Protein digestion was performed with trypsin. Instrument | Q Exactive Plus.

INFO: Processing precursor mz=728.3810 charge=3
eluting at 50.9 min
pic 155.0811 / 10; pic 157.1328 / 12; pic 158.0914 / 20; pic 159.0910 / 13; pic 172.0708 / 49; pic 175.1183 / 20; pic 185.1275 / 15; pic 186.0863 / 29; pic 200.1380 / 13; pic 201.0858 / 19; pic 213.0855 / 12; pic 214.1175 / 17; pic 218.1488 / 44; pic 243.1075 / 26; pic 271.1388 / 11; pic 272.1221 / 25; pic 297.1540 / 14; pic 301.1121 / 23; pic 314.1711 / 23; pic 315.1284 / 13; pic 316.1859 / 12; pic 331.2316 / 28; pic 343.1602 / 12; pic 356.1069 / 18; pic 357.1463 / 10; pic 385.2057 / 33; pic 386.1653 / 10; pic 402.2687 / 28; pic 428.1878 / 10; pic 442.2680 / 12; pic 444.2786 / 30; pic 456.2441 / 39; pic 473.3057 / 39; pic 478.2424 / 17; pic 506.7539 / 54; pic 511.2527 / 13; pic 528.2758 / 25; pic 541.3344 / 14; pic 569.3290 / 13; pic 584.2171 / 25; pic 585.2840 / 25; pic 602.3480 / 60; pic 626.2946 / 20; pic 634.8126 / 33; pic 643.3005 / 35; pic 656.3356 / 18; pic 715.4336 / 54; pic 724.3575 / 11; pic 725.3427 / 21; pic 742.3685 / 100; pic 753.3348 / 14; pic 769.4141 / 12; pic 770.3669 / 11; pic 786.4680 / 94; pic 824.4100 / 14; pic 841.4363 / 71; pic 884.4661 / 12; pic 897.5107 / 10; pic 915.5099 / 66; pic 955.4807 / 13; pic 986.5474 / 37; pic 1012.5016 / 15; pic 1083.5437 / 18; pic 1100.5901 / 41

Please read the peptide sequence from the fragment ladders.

The precursor ion at m/z 728.3810 carries charge 3+, so its neutral mass is 2182.121 Da.

y series, reading in from the C-terminus, initial value water plus a proton (19.018):
y2 218.1488: +199.1310 = tentatively A + K, order unknown
y3 331.2316: +113.0828 = L/I
y4 402.2687: +71.0371 = A
y5 473.3057: +71.0370 = A
y6 602.3480: +129.0423 = E
y7 715.4336: +113.0856 = L/I
y8 786.4680: +71.0344 = A
y9 915.5099: +129.0419 = E
y10 986.5474: +71.0375 = A
y11 1100.5901: +114.0427 = N
Going from the last y ion to the whole peptide (MH+): 1082.54 = a gap (residues unknown)

Reading the b ions from the N-terminus, with a proton (1.007) as the start:
b2 172.0708: +171.0635 = tentatively G + N, order unknown
b3 301.1121: +129.0413 = E
b5 528.2758: +227.1637 = tentatively K + V, order unknown
b6 643.3005: +115.0247 = D
b7 742.3685: +99.0680 = V
b8 841.4363: +99.0678 = V
b9 955.4807: +114.0444 = N
b10 1012.5016: +57.0209 = G
b11 1083.5437: +71.0421 = A

Putting the steps together: [171.0635]E[227.1637]DVVNGANAEALEAAL[199.1310]. This is not a full sequence. Each L may be isoleucine.

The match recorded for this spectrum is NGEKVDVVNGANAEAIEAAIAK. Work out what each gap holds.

Gap 171.0635 -> NG (171.064)
Gap 227.1637 -> KV (227.163)
Gap 199.1310 -> AK (199.132)
The whole peptide comes to 2182.123 Da, against 2182.121 measured.

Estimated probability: 99%
Annotation:
m/z 157.1328: internal AI-CO
m/z 158.0914: internal AN-CO
m/z 172.0708: b2
m/z 185.1275: internal AI
m/z 186.0863: internal AN
m/z 200.1380: y2-H2O
m/z 201.0858: internal AE
m/z 214.1175: internal VN
m/z 218.1488: y2
m/z 243.1075: internal NGA
m/z 271.1388: internal VNG
m/z 272.1221: internal AEA
m/z 301.1121: b3
m/z 314.1711: internal VDV
m/z 315.1284: internal NAE
m/z 331.2316: y3
m/z 385.2057: internal AEAI
m/z 386.1653: internal ANAE
m/z 402.2687: y4
m/z 473.3057: y5
m/z 478.2424: b9++
m/z 506.7539: b10++
m/z 511.2527: b5-NH3
m/z 528.2758: b5
m/z 602.3480: y6
m/z 626.2946: b13-NH3++
m/z 634.8126: b13++
m/z 643.3005: b6
m/z 715.4336: y7
m/z 724.3575: b7-H2O
m/z 725.3427: b7-NH3
m/z 742.3685: b7
m/z 786.4680: y8
m/z 824.4100: b8-NH3
m/z 841.4363: b8
m/z 915.5099: y9
m/z 955.4807: b9
m/z 986.5474: y10
m/z 1012.5016: b10
m/z 1083.5437: b11
m/z 1100.5901: y11